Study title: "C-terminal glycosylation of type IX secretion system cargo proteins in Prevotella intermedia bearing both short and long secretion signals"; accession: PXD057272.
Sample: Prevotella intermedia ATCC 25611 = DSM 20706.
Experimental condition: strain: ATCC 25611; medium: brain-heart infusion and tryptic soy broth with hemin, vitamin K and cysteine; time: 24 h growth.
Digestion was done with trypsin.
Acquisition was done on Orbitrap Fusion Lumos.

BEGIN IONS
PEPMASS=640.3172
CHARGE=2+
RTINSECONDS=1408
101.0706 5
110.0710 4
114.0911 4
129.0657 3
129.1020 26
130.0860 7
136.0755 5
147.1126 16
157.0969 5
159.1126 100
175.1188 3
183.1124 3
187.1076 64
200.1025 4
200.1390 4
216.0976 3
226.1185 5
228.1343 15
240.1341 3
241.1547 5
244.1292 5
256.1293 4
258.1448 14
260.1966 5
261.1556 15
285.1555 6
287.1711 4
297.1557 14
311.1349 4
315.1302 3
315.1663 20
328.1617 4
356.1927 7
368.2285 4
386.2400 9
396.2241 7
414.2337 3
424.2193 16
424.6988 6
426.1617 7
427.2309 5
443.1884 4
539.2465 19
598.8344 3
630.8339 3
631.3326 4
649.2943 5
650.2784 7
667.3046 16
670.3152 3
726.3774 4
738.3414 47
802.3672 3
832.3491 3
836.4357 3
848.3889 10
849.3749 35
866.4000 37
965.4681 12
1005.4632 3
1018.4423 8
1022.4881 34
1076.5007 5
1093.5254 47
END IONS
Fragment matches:
mz,ion
147.1126,y1 +K
261.1556,y2 +N
424.2193,y3 +Y
539.2465,y4 +D
667.3046,y5 +Q
738.3414,y6 +A
866.4000,y7 +Q
965.4681,y8 +V
1022.4881,y9 +G
1093.5254,y10 +A
187.1076,b2 +SV
258.1448,b3 +A
315.1663,b4 +G
414.2337,b5 +V
129.1020,y1-H2O
130.0860,y1-NH3
244.1292,y2-NH3
649.2943,y5-H2O
650.2784,y5-NH3
848.3889,y7-H2O
849.3749,y7-NH3
424.6988,y7-H2O++
1005.4632,y9-NH3
1076.5007,y10-NH3
240.1341,b3-H2O
297.1557,b4-H2O
396.2241,b5-H2O
159.1126,a2
287.1711,a4
386.2400,a5
129.0657,int(AG)
157.0969,int(GV)
200.1025,int(QA)
200.1390,int(VQ-CO)
228.1343,int(VQ)
285.1555,int(GVQ)
315.1302,int(AQD)
328.1617,int(QAQ)
356.1927,int(AGVQ)
427.2309,int(VQAQ)
443.1884,int(QAQD)
101.0706,imm(Q)
136.0755,imm(Y)
Candidate peptides:
  SVAGVQAQDYNK [0.99]
Mods: none; Elemental formula: C54H86N16O20; Theoretical neutral mass: 1278.6204 Da; Precursor error: -0.5 ppm; Bond coverage: 10 of 11; Residues the ladder does not order: S1-V2